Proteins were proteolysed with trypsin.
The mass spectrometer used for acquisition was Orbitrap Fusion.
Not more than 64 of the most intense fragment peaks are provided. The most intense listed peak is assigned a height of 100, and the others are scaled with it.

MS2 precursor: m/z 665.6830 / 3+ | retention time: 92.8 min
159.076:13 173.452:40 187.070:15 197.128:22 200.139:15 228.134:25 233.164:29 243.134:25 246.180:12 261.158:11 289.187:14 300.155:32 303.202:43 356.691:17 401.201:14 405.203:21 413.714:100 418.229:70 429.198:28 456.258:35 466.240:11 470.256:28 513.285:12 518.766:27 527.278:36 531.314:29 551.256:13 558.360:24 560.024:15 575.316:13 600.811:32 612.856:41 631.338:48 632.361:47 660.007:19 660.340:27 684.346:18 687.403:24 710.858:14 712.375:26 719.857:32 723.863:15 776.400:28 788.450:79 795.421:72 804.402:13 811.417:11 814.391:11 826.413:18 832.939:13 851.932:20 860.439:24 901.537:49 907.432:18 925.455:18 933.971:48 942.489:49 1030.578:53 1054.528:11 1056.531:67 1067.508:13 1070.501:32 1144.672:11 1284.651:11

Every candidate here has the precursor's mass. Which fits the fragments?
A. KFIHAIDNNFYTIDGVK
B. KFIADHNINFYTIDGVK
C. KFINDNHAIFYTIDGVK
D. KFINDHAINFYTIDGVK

Pick B, KFIADHNINFYTIDGVK. The number of matched b and y ions is 13 for A, 19 for B, 11 for C and 15 for D.

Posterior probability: 0.99
Fragment ions:
413.714: b7(2+)
795.421: y7
418.229: y4
1056.531: y9
942.489: y8
933.971: y16(2+)
632.361: y6
303.202: y3
527.278: b9(2+)
600.811: b10(2+)
233.164: internal FI-28
531.314: y5
470.256: b8(2+)
518.766: b9-17(2+)
660.340: precursor-17(3+) iso1
712.375: b6
228.134: internal NI
860.439: y15(2+)
405.203: b7-17(2+)
851.932: y15-17(2+)
660.007: precursor-17(3+)
826.413: b7
925.455: y8-17
356.691: b6(2+)
723.863: b12-18(2+)
200.139: internal NI-28
710.858: y12(2+)
401.201: y4-17
575.316: b5
246.180: y2
261.158: internal FI
Likely interfering peptide: GEIEITEGVIAAK, charge 2, m/z 665.37; its peaks: b2 187.070, y3 289.187, b3 300.155, b4 429.198, y6 558.360, y7 687.403, y8 788.450, y9 901.537, y10 1030.578